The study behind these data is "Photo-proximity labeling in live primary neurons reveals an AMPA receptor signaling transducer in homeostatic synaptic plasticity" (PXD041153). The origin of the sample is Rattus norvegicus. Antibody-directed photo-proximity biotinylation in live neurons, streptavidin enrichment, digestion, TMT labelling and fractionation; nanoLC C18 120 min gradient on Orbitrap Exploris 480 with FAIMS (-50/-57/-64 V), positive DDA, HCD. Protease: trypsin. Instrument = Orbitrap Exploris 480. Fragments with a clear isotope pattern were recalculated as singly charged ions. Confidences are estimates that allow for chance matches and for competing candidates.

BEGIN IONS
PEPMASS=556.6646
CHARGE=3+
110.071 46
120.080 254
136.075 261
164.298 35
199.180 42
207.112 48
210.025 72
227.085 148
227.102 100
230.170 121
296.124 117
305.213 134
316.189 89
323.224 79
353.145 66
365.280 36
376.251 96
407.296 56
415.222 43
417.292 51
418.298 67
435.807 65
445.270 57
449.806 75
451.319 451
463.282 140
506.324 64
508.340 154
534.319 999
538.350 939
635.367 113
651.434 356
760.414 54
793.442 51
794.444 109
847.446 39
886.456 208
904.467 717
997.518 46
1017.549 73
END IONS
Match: (tmtpro)-ASAPESGLLSK(tmtpro) (high)
Molecular formula: C61[13C]14H128N14[15N]4O23
Calculated monoisotopic mass: 1666.9751 Da
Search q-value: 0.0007
Explained peaks: internal-PE (227.102) | tag ion (305.213) | b1 (376.251) | b2-H2O (445.270) | y1 (451.319) | b2 (463.282) | a3 (506.324) | b3 (534.319) | y2 (538.350) | y3 (651.434) | b5 (760.414) | b6 (847.446) | b7-H2O (886.456) | b7 (904.467) | b8 (1017.549)